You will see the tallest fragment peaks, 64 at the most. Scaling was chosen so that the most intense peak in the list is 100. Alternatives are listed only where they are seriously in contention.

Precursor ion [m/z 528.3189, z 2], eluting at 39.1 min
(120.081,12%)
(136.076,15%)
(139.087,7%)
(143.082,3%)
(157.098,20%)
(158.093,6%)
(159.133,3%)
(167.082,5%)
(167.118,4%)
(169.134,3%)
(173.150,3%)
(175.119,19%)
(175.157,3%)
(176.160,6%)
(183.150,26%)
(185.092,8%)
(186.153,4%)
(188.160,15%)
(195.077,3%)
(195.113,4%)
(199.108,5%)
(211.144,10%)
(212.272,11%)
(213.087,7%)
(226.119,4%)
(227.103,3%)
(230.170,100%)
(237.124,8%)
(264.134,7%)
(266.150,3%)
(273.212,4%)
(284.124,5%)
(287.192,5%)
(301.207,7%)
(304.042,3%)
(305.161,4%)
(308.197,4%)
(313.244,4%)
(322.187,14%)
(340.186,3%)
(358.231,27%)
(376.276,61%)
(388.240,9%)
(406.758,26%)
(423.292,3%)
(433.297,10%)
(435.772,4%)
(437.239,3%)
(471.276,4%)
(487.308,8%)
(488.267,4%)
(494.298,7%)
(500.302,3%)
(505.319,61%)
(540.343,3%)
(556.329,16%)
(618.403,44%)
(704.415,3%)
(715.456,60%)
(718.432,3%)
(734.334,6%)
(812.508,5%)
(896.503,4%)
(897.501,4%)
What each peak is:
ion	m/z
y1	376.276
y2	505.319
y3	618.403
y4	715.456
y4(2+)	358.231
y5	812.508
y5(2+)	406.758
b2	157.098
y2-18	487.308
b2-18	139.087
b3-18	226.119
internal SP-18	167.082
internal PP-28	167.118
internal PL-28	183.150
internal SP	185.092
internal PP	195.113
internal PL	211.144
internal PPL	308.197
internal PLE	340.186
internal PPLE	437.239
whole tag	230.170
Peptide call: VGSPPLEK(tmt)
Confidence: 0.99
Modifications: a TMT 6/10/11-plex tag on K8
Matched intensity: 65%
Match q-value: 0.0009
From protein: Trifunctional enzyme subunit beta, mitochondrial (Hadhb, Q99JY0)
Protein's organism: Mus musculus
Neutral mass: 1054.623 Da
Order not fixed by the main ion series: V1-G2

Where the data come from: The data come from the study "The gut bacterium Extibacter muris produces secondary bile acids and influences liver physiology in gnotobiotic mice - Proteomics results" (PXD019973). Sample origin: Mus musculus. Sample details: material: liver. Peptides were produced with trypsin as the protease. MS used: Q Exactive HF.